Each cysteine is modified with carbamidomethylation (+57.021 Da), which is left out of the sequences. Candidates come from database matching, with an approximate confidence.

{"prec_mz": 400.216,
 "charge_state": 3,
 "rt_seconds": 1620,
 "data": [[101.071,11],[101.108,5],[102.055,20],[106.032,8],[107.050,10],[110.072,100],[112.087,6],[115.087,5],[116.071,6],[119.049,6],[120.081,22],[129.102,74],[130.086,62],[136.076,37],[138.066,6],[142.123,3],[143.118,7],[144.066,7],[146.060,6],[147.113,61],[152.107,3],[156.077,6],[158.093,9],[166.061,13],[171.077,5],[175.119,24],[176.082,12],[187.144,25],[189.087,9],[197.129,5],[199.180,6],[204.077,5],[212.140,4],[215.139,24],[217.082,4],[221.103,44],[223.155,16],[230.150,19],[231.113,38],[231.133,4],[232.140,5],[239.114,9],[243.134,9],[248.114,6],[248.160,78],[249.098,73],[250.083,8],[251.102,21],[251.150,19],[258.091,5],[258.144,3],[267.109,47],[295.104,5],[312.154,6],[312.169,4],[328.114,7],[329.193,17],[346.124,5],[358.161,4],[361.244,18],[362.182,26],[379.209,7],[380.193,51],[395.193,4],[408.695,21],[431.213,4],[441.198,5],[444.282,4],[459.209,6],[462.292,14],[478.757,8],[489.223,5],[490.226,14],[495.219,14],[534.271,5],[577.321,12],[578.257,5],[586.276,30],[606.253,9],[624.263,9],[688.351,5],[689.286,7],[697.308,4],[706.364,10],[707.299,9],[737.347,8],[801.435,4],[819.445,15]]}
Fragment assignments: immonium K at 101.108 | immonium E at 102.055 | immonium H at 110.072 | y2-NH3 2+ at 116.071 | y1-H2O at 129.102 | y1-NH3 at 130.086 | y1 at 147.113 | a2 at 215.139 | y2-H2O at 230.150 | y2-NH3 at 231.133 | b2 at 243.134 | y2 at 248.160 | EDT-H2O internal at 328.114 | EDT internal at 346.124 | LED internal at 358.161 | y3 at 361.244 | b3-H2O at 362.182 | b3 at 380.193 | DTLT internal at 431.213 | y4-H2O at 444.282 | LEDT internal at 459.209 | y4 at 462.292 | y8 2+ at 478.757 | HLED internal at 495.219 | y9-H2O 2+ at 534.271 | y5 at 577.321 | y6-H2O at 688.351 | y6 at 706.364 | b6 at 737.347 | y7-H2O at 801.435 | y7 at 819.445
Proposed peptide: LQ[Deamidated]HLEDTLTK
Confidence in the match: 98%
PTMs: deamidation on Q2
Calculated monoisotopic mass: 1197.6241 Da
Matched intensity: 49%
Bond coverage: 8 of 9
Precursor neutral mass: 1197.626 Da

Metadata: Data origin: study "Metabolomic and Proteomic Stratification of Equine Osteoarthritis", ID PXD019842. The sample is from Equus caballus. Sample conditions: material: synovial fluid; extract: native (no depletion). The digesting enzyme was trypsin. The measurements were made on Q Exactive.